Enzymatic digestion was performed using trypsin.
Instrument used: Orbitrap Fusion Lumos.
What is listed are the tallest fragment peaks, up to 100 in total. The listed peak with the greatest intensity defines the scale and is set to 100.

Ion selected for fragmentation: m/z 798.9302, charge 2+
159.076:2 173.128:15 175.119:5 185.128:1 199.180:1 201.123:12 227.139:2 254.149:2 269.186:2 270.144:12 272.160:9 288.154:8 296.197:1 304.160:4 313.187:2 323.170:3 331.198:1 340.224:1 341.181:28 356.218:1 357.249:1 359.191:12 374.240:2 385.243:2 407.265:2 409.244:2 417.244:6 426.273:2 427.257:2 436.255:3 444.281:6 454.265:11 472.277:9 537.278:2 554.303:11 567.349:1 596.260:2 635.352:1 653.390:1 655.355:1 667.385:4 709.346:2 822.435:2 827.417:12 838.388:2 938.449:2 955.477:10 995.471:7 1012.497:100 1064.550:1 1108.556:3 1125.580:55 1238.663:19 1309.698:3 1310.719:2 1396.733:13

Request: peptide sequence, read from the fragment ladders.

The neutral mass is 1595.846 Da for the 2+ precursor at m/z 798.9302.

y series from the C-terminal end, starting value H2O + H+ (19.018):
y1 175.119: +156.101 = R
y2 304.160: +129.041 = E
y3 417.244: +113.084 = L/I
y4 554.303: +137.059 = H
y5 667.385: +113.082 = L/I
y6 827.417: +160.032 = C(+57.02)
y7 955.477: +128.060 = Q
y8 1012.497: +57.020 = G
y9 1125.580: +113.083 = L/I
y10 1238.663: +113.083 = L/I
y11 1309.698: +71.035 = A
y12 1396.733: +87.035 = S
MH+ minus the last y ion: 200.12 = a mass that would fit L/I + S, or T + V

Stepping through the b ions from the N-terminus, beginning from a proton (1.007):
b2 201.123: +200.116 = a mass that would fit L/I + S, or T + V
b3 288.154: +87.031 = S
b4 359.191: +71.037 = A
b5 472.277: +113.086 = L/I

Putting the steps together: [gap 200.116]SALLGQC(+57.02)LHLER. This is not a full sequence. Mass does not tell L from I, so L stands for either.

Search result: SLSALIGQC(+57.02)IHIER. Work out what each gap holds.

SL accounts for the 200.116 gap (calc. 200.116).
Peptide mass: 1595.845 Da (calculated).

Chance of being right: 0.99
Peak labels: 175.119 y(1) | 304.160 y(2) | 417.244 y(3) | 554.303 y(4) | 667.385 y(5) | 827.417 y(6) | 955.477 y(7) | 1012.497 y(8) | 1125.580 y(9) | 1238.663 y(10) | 1309.698 y(11) | 655.355 y(11)^2+ | 1396.733 y(12) | 201.123 b(2) | 288.154 b(3) | 359.191 b(4) | 472.277 b(5) | 537.278 y(4)-NH3 | 938.449 y(7)-NH3 | 995.471 y(8)-NH3 | 1108.556 y(9)-NH3 | 270.144 b(3)-H2O | 341.181 b(4)-H2O | 454.265 b(5)-H2O | 567.349 b(6)-H2O | 173.128 a(2) | 331.198 a(4) | 444.281 a(5) | 159.076 int. SA | 185.128 int. AL | 254.149 int. LSA-H2O | 272.160 int. LSA | 385.243 int. LSAL